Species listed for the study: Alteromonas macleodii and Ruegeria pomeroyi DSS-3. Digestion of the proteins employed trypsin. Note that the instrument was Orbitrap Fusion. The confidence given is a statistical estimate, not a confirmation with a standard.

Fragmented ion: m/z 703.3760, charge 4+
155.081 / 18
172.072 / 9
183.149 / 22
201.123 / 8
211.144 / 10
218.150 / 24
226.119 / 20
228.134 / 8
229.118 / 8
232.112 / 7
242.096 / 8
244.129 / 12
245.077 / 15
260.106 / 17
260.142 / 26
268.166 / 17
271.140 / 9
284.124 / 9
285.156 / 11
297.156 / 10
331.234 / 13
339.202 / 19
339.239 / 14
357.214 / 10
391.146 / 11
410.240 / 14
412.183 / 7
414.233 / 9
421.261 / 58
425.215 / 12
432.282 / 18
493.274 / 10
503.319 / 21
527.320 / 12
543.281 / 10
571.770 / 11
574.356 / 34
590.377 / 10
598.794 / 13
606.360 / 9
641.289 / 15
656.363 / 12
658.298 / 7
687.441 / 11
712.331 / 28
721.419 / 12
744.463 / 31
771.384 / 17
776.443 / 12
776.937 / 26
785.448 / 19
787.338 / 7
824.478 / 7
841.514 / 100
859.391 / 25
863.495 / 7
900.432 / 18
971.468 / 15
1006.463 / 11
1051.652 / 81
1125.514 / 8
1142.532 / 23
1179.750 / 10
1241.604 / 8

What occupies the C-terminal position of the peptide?
Lysine, symbol K.

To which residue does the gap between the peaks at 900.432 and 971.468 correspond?
The gap equals 71.036 and corresponds to alanine (A), which has a residue mass of 71.037.

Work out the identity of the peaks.
int. PG 155.081
int. NG 172.072
int. PI-CO 183.149
a2+ 201.123
int. PI 211.144
y2+ 218.150
int. VQ 228.134
b2+ 229.118
int. QM-CO 232.112
int. DK 244.129
int. ED 245.077
int. QM 260.106
int. MK 260.142
int. IPG 268.166
int. NGV 271.140
int. GVQ 285.156
y3+ 331.234
b3-H2O+ 339.202
int. KPI 339.239
b3+ 357.214
int. QMM 391.146
int. PGLAA 410.240
b4+ 414.233
y9++ 421.261
y4+ 432.282
y5+ 503.319
b5+ 527.320
b11++ 571.770
y6+ 574.356
y12++ 590.377
b6+ 656.363
y7+ 687.441
y14++ 721.419
y8+ 744.463
b7+ 771.384
y15-H2O++ 776.443
y15-NH3++ 776.937
y15++ 785.448
y9+ 841.514
y17++ 863.495
b8+ 900.432
b9+ 971.468
y11+ 1051.652
b11-NH3+ 1125.514
b11+ 1142.532
y12+ 1179.750
b12+ 1241.604

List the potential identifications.
#1 IDKGLEDEANGVQMMKPIPGLAATLAK 99%
Another precursor seems to contribute: GALC[Carbamidomethyl]GTMPADQFFATDSYR/3 at m/z 703.31, with y3+ 425.215, y5+ 641.289, y6+ 712.331, y7+ 859.391, y8+ 1006.463